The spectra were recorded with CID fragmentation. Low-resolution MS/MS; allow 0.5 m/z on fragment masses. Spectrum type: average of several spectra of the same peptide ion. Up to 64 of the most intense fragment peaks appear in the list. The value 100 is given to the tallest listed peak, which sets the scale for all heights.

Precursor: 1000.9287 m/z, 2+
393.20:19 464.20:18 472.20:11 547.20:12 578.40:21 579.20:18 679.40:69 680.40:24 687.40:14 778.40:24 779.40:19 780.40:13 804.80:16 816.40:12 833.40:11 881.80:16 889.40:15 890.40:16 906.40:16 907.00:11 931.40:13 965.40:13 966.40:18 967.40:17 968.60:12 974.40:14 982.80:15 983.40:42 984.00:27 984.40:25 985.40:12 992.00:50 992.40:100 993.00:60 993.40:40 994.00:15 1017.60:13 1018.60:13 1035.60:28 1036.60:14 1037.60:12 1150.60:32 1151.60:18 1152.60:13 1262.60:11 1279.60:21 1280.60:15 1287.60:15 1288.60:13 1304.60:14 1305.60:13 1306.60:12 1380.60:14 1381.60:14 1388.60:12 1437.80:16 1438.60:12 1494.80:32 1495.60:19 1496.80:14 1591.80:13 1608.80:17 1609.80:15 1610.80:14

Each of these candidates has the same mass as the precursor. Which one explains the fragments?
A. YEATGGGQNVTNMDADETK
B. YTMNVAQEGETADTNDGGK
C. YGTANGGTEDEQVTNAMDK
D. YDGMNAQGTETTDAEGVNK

Answer: C

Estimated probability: 0.99
Ions assigned:
precursor-H2O++	992.40
y6	679.40
y14	1494.80
y10	1150.60
y9	1035.60
y6 isotope	680.40
y7	778.40
y5	578.40
y11	1279.60
y3 or b4	393.20
y4	464.20
y10 isotope	1151.60
b10	966.40
y15 or b16	1608.80
y8	906.40
y13	1437.80
y11 isotope	1280.60
y9 isotope	1036.60
b13-H2O	1304.60
y12 isotope	1381.60
y12	1380.60
b16-NH3 or y15-NH3	1591.80
b6-NH3	547.20
y11-NH3	1262.60
b9-H2O	833.40